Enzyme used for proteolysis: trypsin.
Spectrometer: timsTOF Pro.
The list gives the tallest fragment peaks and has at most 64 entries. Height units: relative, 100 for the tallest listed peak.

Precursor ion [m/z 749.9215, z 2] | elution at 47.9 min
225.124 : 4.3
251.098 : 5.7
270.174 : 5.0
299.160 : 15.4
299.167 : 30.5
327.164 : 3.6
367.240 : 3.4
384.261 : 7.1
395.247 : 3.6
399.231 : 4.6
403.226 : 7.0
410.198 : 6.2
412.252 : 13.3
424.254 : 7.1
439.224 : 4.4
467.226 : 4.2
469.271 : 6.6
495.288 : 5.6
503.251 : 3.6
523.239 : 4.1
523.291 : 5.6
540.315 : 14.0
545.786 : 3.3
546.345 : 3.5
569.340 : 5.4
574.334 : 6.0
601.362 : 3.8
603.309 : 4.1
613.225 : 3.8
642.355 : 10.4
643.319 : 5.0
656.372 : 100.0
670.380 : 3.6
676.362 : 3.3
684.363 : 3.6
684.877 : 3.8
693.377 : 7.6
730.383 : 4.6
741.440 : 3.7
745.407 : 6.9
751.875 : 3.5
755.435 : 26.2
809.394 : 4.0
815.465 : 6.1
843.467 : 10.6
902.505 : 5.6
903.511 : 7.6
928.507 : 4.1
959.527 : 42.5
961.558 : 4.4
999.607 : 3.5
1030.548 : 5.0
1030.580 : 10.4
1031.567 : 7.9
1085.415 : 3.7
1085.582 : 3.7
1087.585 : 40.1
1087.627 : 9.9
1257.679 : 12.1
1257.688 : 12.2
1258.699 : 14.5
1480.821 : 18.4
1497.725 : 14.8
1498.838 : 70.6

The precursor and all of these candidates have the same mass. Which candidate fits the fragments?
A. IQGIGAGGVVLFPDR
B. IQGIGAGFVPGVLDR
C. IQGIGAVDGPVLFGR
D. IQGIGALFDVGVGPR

B.

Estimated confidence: 0.99
Peaks accounted for:
| m/z | ion |
|---|---|
| 225.124 | b2-17 |
| 299.167 | b3 |
| 384.261 | a4 |
| 403.226 | y3 |
| 412.252 | b4 |
| 469.271 | b5 |
| 523.291 | b6-17 |
| 540.315 | b6 |
| 656.372 | y6 |
| 684.363 | y14-18^2 |
| 684.877 | y14-17^2 |
| 693.377 | y14^2 |
| 755.435 | y7 |
| 843.467 | b9 |
| 902.505 | y8 |
| 959.527 | y9 |
| 1030.580 | y10 |
| 1087.585 | y11 |
| 1257.688 | y13 |
| 1258.699 | y13+i |
| 1498.838 | p |